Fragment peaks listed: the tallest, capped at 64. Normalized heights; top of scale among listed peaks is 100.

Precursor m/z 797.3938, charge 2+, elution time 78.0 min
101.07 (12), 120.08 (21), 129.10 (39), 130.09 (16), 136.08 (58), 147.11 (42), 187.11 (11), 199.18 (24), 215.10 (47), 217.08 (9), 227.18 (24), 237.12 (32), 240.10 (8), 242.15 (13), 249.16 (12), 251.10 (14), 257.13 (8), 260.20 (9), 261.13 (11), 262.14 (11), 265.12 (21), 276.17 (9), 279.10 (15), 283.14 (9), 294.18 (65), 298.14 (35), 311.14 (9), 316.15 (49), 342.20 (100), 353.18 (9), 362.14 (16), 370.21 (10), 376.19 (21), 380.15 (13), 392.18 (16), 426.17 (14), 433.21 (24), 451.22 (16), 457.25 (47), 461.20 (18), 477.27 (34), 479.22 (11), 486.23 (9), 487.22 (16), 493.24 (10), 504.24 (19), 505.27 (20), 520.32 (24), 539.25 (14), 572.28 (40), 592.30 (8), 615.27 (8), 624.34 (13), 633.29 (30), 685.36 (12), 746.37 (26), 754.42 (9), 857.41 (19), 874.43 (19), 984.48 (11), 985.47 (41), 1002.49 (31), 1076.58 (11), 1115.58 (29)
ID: VDTYIQQLEQNDK [confident, 99%]
Elemental formula: C68H108N18O26 | Share of listed intensity explained: 56% | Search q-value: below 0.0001 | Neutral mass: 1592.773 Da | Order taken from the database: V1-D2
Fragment annotation: 101.07: immonium Q | 129.10: y1-H2O | 130.09: y1-NH3 | 136.08: immonium Y | 147.11: y1 | 187.11: a2 | 215.10: b2 | 217.08: internal DT | 237.12: internal TY-CO | 242.15: internal IQ | 257.13: internal QQ | 262.14: y2 | 265.12: internal TY | 298.14: b3-H2O | 316.15: b3 | 362.14: internal DTY-H2O | 370.21: internal IQQ | 376.19: y3 | 380.15: internal DTY | 451.22: a4 | 461.20: b4-H2O | 479.22: b4 | 486.23: y4-H2O | 487.22: y4-NH3 | 493.24: y8-NH3²⁺ | 504.24: y4 | 592.30: b5 | 615.27: y5-H2O | 633.29: y5 | 746.37: y6 | 857.41: y7-NH3 | 874.43: y7 | 984.48: y8-H2O | 985.47: y8-NH3 | 1002.49: y8 | 1115.58: y9

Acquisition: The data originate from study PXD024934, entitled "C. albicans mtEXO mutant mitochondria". The sample derives from Candida albicans. The protease here was trypsin. MS2 spectra: HCD, acquired on LTQ Orbitrap Elite.